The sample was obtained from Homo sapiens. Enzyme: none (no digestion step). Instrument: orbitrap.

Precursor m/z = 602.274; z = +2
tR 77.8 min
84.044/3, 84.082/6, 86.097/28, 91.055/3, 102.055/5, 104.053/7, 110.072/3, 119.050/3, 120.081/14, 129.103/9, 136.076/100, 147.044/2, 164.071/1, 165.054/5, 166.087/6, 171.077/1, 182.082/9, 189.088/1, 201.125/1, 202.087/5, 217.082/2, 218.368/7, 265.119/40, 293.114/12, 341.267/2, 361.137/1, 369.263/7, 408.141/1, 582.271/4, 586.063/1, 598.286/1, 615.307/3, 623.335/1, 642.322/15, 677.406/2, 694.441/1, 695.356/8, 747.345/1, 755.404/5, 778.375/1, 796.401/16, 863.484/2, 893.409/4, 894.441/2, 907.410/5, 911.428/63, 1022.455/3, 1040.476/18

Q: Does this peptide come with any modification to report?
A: No reportable modification.

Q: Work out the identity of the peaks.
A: 166.087 (y1); 582.271 (y4); 695.356 (y5); 796.401 (y6); 911.428 (y7); 1040.476 (y8); 293.114 (b2); 408.141 (b3); 778.375 (b6); 907.410 (b7); 893.409 (y7-H2O); 1022.455 (y8-H2O); 265.119 (a2); 189.088 (int DT-CO); 217.082 (int DT); 84.044 (Imm-E-H2O); 86.097 (Imm-L/I); 102.055 (Imm-E); 104.053 (Imm-M); 120.081 (Imm-F); 136.076 (Imm-Y)

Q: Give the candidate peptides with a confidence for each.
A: YEDTLREMF
Estimated confidence: 0.99

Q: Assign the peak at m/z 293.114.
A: For m/z 293.114, the assignment is b2: the first 2 residues (YE), charge 1+.